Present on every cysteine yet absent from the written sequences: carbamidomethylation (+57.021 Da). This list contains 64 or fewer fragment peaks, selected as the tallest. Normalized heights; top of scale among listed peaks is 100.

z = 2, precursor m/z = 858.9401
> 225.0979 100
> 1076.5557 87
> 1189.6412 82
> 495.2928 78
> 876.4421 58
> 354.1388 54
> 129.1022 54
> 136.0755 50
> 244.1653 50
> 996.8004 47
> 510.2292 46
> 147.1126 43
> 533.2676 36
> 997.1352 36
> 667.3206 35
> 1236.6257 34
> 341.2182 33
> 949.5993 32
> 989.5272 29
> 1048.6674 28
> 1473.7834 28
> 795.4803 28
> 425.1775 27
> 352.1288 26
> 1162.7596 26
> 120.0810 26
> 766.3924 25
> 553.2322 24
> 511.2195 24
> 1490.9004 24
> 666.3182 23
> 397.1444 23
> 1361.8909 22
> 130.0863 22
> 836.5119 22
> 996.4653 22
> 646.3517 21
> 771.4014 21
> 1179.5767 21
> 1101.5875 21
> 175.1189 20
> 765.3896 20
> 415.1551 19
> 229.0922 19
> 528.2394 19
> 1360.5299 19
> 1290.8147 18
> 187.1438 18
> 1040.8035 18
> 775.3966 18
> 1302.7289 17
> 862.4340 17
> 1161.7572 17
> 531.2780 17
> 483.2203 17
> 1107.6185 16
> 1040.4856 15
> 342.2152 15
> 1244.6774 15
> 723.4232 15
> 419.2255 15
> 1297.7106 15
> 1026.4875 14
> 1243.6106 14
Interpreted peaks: y1-H2O = 129.1022; y1-NH3 = 130.0863; y1 = 147.1126; internal NIL = 341.2182; b4-H2O = 397.1444; b4 = 415.1551; y4 = 419.2255; b5-H2O = 510.2292; b5-NH3 = 511.2195; b5 = 528.2394; y5 = 533.2676; y6 = 646.3517; y7 = 775.3966; y8 = 876.4421; y9 = 989.5272; y10 = 1076.5557; y11 = 1189.6412; y12 = 1302.7289; y14 = 1473.7834
Candidates:
- ENGNILSITEINTGNK: firm, 99%
Modifications: none
Bonds covered: 11 of 15
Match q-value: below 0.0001
Observed mass: 1715.866 Da

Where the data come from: The sample comes from Nasonia vitripennis. Proteolytic enzyme: trypsin. MS used: Q Exactive HF.